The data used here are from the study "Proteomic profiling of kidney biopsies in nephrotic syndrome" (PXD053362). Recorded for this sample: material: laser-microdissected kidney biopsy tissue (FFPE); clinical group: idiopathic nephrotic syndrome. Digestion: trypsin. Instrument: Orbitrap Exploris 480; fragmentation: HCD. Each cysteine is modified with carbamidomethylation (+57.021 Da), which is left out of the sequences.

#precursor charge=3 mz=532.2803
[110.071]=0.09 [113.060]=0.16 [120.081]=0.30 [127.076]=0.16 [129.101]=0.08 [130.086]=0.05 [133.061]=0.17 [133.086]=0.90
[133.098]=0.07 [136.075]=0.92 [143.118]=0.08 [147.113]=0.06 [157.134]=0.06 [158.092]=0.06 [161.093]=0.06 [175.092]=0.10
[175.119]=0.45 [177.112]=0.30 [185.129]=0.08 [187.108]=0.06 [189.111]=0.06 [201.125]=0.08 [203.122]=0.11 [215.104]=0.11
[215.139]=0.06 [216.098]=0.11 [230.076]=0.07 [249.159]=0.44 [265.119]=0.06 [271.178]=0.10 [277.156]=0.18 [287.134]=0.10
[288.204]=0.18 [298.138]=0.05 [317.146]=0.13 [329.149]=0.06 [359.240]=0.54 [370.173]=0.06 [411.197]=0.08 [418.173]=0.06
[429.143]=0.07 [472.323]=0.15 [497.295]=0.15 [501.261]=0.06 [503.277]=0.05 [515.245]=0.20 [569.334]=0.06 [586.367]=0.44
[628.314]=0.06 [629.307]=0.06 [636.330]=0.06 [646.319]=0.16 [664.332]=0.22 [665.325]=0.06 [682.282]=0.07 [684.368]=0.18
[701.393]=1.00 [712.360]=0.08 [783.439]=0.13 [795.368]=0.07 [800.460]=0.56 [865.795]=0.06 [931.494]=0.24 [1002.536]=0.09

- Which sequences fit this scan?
  - YLTSQAMVDNLALR - 99%

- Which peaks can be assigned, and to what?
  136.075 = imm. Y, 157.134 = int. LA-CO, 158.092 = y1-NH3, 175.119 = y1, 185.129 = int. LA, 187.108 = int. VD-CO, 215.104 = int. VD, 215.139 = int. LT, 216.098 = int. SQ, 230.076 = int. DN, 249.159 = a2, 271.178 = y2-NH3, 277.156 = b2, 287.134 = int. SQA, 288.204 = y2, 317.146 = int. TSQ, 359.240 = y3, 418.173 = int. SQAM, 472.323 = y4, 569.334 = y5-NH3, 586.367 = y5, 636.330 = a6, 646.319 = b6-H2O, 664.332 = b6, 684.368 = y6-NH3, 701.393 = y6, 783.439 = y7-NH3, 795.368 = b7, 800.460 = y7, 931.494 = y8, 1002.536 = y9

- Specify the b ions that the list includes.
  b2, b6 and b7.

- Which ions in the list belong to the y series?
  y1, y2, y3, y4, y5, y6, y7, y8 and y9.

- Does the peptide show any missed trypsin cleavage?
  No, none.